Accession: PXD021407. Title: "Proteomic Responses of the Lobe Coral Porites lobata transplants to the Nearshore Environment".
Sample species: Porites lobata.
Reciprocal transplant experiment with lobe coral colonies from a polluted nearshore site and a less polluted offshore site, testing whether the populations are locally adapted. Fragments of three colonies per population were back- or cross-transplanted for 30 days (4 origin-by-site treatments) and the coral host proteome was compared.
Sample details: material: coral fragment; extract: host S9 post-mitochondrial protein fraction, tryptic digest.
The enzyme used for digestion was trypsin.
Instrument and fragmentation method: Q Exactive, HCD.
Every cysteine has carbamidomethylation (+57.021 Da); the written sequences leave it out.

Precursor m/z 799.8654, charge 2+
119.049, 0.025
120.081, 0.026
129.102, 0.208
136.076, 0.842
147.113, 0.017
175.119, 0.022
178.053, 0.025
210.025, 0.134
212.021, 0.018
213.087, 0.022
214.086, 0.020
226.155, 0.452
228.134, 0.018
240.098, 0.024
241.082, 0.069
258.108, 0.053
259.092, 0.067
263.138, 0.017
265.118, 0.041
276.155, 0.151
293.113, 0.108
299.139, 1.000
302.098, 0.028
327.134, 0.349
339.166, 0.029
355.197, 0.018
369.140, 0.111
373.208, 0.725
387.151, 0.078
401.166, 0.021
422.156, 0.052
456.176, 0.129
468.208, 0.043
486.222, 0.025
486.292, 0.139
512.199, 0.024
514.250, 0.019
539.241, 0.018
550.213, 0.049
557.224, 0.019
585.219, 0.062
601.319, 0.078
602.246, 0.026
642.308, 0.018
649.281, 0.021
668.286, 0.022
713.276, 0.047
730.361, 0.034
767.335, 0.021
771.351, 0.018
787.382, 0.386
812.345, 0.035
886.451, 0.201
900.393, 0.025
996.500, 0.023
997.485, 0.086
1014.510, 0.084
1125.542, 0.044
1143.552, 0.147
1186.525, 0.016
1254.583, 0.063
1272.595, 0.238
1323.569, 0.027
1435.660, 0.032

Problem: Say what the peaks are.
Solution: imm Y at 136.076 | int PK at 226.155 | int QV at 228.134 | int EQ-H2O at 240.098 | int EE-H2O at 241.082 | int EQ at 258.108 | int EE at 259.092 | int YE-CO at 265.118 | y2 at 276.155 | int YE at 293.113 | a2 at 299.139 | int GED at 302.098 | b2 at 327.134 | y3-H2O at 355.197 | int EEQ-H2O at 369.140 | y3 at 373.208 | int EEQ at 387.151 | int VGED at 401.166 | int YEE at 422.156 | b3 at 456.176 | int EEQV at 486.222 | y4 at 486.292 | int YEEQ at 550.213 | a4 at 557.224 | b4 at 585.219 | y5 at 601.319 | b5 at 713.276 | y6 at 730.361 | y7 at 787.382 | b6 at 812.345 | y8 at 886.451 | y9-H2O at 996.500 | y9-NH3 at 997.485 | y9 at 1014.510 | y10-H2O at 1125.542 | y10 at 1143.552 | y11-H2O at 1254.583 | y11 at 1272.595 | b11 at 1323.569 | y12 at 1435.660

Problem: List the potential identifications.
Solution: YYEEQVGEDLPKE, 99%

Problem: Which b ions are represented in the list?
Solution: b2, b3, b4, b5, b6 and b11.